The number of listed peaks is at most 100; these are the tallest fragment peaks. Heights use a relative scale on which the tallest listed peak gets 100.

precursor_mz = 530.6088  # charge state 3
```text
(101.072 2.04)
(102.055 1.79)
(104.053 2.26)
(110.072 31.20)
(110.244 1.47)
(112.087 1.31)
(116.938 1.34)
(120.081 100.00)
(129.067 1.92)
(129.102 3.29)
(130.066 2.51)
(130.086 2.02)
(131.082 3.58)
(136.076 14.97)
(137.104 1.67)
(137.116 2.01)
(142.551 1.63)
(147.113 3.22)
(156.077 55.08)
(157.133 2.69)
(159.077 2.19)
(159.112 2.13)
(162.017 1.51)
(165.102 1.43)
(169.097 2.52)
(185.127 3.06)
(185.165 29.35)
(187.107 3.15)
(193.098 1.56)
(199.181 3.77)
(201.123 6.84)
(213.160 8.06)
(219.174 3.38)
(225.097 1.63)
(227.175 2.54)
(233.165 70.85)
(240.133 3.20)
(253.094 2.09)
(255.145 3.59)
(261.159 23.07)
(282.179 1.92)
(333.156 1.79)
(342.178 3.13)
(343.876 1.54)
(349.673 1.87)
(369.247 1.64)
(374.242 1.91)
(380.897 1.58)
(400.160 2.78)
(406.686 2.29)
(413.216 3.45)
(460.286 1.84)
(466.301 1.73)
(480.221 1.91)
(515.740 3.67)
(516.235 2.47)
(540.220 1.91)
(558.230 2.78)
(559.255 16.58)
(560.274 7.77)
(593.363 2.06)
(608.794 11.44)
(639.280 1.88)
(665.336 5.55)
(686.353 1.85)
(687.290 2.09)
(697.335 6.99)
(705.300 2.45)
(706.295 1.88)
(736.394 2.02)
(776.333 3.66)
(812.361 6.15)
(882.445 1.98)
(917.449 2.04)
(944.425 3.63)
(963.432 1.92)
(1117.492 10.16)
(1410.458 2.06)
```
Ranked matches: {"FIIVSAFDHFASVH": "confident"}
Modifications: none
Monoisotopic mass: 1588.8038 Da
Mass error: +0.5 ppm
Matched intensity: 78%
Protein: Intraflagellar transport protein 25 homolog (IFT25, Q9Y547)
Organism: Homo sapiens
Measured neutral mass: 1588.805 Da
Peak labels:
m/z 110.07: imm H
m/z 120.08: imm F
m/z 131.08: int. SA-CO
m/z 156.08: y1
m/z 159.08: int. SA
m/z 159.11: int. VS-CO
m/z 169.10: int. VS-H2O
m/z 185.17: int. IV-CO
m/z 187.11: int. VS
m/z 199.18: int. II-CO
m/z 213.16: int. IV
m/z 225.10: int. DH-CO
m/z 227.18: int. II
m/z 233.17: a2
m/z 253.09: int. DH
m/z 255.15: y2
m/z 261.16: b2
m/z 342.18: y3
m/z 374.24: b3
m/z 400.16: int. FDH
m/z 406.69: y7(2+)
m/z 413.22: y4
m/z 480.22: y8(2+)
m/z 515.74: y9(2+)
m/z 559.26: y10(2+)
m/z 560.27: y5
m/z 608.79: y11(2+)
m/z 665.34: y12(2+)
m/z 697.34: y6
m/z 812.36: y7
m/z 1117.49: y10

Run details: The sample derives from Homo sapiens. Recorded for this sample: material: formalin-fixed paraffin-embedded tumor tissue; clinical group: diffuse large B-cell lymphoma; mixed: patient tumor and super-SILAC cell line standard; extract: tryptic peptides, strong anion exchange fractionation. Precursors were fragmented using HCD.